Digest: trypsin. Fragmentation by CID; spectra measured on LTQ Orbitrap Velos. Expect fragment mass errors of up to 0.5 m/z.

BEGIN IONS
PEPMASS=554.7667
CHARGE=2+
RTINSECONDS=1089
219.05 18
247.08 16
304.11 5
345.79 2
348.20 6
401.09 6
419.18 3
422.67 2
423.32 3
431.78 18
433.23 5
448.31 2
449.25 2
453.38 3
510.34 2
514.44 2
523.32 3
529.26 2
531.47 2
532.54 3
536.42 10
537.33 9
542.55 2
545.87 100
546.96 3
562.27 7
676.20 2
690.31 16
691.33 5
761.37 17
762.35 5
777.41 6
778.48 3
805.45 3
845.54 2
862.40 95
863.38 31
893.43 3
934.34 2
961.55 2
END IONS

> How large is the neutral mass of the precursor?
Using (m/z − 1.00728) × 2, the mass is 1107.519 Da.

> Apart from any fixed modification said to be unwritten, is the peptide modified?
No reportable modification.

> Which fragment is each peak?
{"y2 +ER": 304.11, "y3 +E": 433.23, "y4 +E": 562.27, "y5 +Q": 690.31, "y6 +A": 761.37, "y7 +T": 862.40, "y7++": 431.78, "y8 +V": 961.55, "b2 +FV": 247.08, "b3 +T": 348.20, "b4 +A": 419.18, "b6 +QE": 676.20, "b7 +E": 805.45, "b8 +E": 934.34, "b5-H2O": 529.26, "a2": 219.05, "a7": 777.41, "precursor-H2O++": 545.87, "y5 isotope": 691.33, "y6 isotope": 762.35, "y7 isotope": 863.38}

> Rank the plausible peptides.
FVTAQEEER, probability 99%